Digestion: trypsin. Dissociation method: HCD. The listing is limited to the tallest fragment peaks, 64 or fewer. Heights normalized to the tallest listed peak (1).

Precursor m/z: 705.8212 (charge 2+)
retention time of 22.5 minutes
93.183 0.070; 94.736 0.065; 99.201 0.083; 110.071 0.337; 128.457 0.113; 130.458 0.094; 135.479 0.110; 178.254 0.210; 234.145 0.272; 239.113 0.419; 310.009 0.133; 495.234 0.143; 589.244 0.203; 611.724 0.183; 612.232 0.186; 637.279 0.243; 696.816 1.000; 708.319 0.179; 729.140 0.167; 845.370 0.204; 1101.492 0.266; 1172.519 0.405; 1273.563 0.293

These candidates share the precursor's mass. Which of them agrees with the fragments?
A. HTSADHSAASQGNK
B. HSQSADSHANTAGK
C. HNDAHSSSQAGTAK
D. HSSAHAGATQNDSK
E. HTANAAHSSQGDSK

Option E, HTANAAHSSQGDSK.

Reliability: 0.99
Assignments: 110.071 (immonium H); 234.145 (y2); 239.113 (b2); 495.234 (b5); 589.244 (b12^2+); 696.816 (p-18^2+); 708.319 (y7); 845.370 (y8); 1101.492 (y11); 1172.519 (y12); 1273.563 (y13)